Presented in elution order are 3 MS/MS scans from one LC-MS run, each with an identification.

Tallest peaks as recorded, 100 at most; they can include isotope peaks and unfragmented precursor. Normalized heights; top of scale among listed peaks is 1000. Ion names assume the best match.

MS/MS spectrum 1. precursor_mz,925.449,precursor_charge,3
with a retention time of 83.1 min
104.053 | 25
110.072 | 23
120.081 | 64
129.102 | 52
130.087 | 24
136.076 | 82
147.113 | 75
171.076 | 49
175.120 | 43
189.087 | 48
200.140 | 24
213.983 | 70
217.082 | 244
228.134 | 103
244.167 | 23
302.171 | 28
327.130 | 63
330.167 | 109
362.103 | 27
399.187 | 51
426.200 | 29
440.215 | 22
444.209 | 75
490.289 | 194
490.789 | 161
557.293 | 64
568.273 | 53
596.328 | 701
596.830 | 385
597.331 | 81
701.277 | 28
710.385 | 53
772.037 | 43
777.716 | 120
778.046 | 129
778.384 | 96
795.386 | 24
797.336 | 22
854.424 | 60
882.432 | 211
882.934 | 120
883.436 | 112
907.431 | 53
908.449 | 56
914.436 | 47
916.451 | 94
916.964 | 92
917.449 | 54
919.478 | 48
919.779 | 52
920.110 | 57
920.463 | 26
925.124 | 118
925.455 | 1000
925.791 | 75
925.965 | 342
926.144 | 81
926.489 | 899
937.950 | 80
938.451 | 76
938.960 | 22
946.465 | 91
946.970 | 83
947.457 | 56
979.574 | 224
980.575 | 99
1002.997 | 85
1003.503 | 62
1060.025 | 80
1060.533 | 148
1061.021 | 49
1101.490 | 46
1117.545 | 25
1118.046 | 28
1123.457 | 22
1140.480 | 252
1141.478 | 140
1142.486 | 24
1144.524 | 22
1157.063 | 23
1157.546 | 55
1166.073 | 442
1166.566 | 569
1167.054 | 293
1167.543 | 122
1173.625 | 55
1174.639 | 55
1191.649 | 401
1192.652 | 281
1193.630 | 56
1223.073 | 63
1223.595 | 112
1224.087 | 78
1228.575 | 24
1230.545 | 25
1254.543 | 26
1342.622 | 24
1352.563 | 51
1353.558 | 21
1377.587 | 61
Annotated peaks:
y1 +R: 175.120
y8: 979.574
y8(2+): 490.289
y10 +PN[+0.9840]: 1191.649
y10(2+): 596.328
y12(2+) +LD: 710.385
y16(2+): 882.432
y17(2+) +Q: 946.465
y18(2+) +L: 1002.997
y19(2+) +N: 1060.025
y20(2+) +D: 1117.545
y21(2+) +P: 1166.073
b2 +TD: 217.082
b3 +L: 330.167
b4 +N: 444.209
y17-NH3(2+): 937.950
y21-H2O(2+): 1157.063
y21-NH3(2+): 1157.546
b4-H2O: 426.200
a2: 189.087
a3: 302.171
p-NH3(3+): 919.779
internal LN-CO: 200.140
internal LN: 228.134
internal NPD: 327.130
internal DLNP: 440.215
internal PDNLQ: 568.273
immonium Y: 136.076
y8(2+) M+1: 490.789
y10(2+) M+1: 596.830
y10(2+) M+2: 597.331
y16(2+) M+1: 882.934
y16(2+) M+2: 883.436
p-NH3(3+) M+1: 920.110
y17-NH3(2+) M+1: 938.451
y17-NH3(2+) M+2: 938.960
y17(2+) M+1: 946.970
y8 M+1: 980.575
y18(2+) M+1: 1003.503
y19(2+) M+1: 1060.533
y20(2+) M+1: 1118.046
y21(2+) M+1: 1166.566
y10 M+1: 1192.652
Rank 1: TDLNPDNLQGGDDLDPN[+0.9840]YVLSSRVR
Est. probability: 0.99
Molecular formula: C116H184N34O45; Explained intensity: 51%; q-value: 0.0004; Source protein: Creatine kinase B-type (Ckb, Q04447); Taxon: Mus musculus

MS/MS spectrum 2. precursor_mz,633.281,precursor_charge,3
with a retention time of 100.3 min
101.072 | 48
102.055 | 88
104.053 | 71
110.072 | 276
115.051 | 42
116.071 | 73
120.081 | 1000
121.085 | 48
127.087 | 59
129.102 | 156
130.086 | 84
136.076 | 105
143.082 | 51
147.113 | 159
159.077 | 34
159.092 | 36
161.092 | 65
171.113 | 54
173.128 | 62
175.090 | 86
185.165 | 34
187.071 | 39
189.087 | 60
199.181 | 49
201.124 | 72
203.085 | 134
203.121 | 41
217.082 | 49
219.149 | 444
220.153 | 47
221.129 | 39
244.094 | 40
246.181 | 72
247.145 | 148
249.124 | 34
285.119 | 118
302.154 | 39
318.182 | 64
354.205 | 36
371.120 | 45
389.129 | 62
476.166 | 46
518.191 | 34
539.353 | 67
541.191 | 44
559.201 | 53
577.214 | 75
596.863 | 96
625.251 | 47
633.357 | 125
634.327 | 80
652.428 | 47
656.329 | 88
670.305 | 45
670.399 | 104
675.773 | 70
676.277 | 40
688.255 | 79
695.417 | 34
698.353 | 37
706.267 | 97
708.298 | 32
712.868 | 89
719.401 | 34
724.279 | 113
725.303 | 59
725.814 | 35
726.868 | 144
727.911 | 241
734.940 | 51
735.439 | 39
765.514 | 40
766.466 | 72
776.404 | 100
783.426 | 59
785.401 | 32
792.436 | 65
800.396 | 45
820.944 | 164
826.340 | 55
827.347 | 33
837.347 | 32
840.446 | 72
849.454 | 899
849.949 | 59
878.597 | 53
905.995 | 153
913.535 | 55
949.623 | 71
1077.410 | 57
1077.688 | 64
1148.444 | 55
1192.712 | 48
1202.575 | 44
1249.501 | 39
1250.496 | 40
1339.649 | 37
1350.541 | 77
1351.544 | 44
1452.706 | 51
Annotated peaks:
y2 +HE: 285.119
y5 +FFE: 708.298
y6 +E: 837.347
y8 +CH: 1077.410
y9 +A: 1148.444
y10 +T: 1249.501
y10(2+): 625.251
y11 +T: 1350.541
y11(2+): 675.773
y12(2+) +V: 725.303
y14(2+) +AM: 826.340
b2 +FV: 247.145
b3 +A: 318.182
a2: 219.149
internal VAM: 302.154
immonium E: 102.055
immonium M: 104.053
immonium H: 110.072
immonium F: 120.081
immonium F M+1: 121.085
a2 M+1: 220.153
y11(2+) M+1: 676.277
y10 M+1: 1250.496
y11 M+1: 1351.544
Rank 1: FVAMVTTACHEFFEHE
Est. probability: 0.99
Molecular formula: C86H120N20O25S2; Explained intensity: 33%; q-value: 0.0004; Source protein: Protein S100-B (S100b, P50114); Taxon: Mus musculus; Peptide ends: one end was not made by the enzyme

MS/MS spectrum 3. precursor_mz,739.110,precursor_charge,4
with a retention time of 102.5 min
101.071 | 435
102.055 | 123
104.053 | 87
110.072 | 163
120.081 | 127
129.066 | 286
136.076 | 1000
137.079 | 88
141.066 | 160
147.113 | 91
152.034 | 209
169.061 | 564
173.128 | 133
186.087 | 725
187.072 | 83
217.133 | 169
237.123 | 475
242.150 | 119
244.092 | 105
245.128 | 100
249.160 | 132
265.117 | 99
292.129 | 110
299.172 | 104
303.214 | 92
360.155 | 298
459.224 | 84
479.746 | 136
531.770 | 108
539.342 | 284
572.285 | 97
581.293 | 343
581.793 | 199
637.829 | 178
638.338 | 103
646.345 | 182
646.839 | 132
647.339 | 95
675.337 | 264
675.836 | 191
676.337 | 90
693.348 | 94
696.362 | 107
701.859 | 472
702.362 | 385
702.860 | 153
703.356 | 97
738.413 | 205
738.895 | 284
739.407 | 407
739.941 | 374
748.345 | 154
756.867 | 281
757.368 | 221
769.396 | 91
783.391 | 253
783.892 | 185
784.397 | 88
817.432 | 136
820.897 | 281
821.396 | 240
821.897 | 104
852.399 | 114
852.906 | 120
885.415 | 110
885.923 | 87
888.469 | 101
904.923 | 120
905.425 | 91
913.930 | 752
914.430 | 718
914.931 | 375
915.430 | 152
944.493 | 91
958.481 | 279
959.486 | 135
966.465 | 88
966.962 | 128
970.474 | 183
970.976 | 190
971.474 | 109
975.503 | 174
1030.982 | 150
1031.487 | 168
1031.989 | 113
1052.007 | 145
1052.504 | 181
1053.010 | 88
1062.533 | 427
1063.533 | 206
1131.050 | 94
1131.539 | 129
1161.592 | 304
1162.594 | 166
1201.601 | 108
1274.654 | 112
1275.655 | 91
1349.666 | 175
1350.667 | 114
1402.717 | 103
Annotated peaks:
y1 +K: 147.113
y6: 748.345
y8 +PI: 958.481
y8(2+): 479.746
y11 +SGV: 1201.601
y15(2+): 852.399
y17(2+) +EV: 966.465
y18(2+) +E: 1030.982
y20(2+) +SL: 1131.050
b2 +TY: 265.117
a2: 237.123
internal QGL: 299.172
immonium Q: 101.071
immonium E: 102.055
immonium M: 104.053
immonium H: 110.072
immonium F: 120.081
immonium Y: 136.076
immonium Y M+1: 137.079
y15(2+) M+1: 852.906
y8 M+1: 959.486
y17(2+) M+1: 966.962
y18(2+) M+1: 1031.487
y18(2+) M+2: 1031.989
Rank 1: TYQGLQSLEEVCVYHSGVPIFHEGMK at M+2
Est. probability: 0.98
Molecular formula: C132H199N33O40S2; Explained intensity: 23%; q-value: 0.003; Source protein: Cysteine and histidine-rich domain-containing protein 1 (Chordc1, Q9D1P4); Taxon: Mus musculus

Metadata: Sample: Mus musculus. Conditions of this sample: strain: C57BL/10J; extract: SDS lysate, MED FASP LysC and trypsin digest. Digest: trypsin. Fragment spectra were generated by HCD and measured on Q Exactive HF.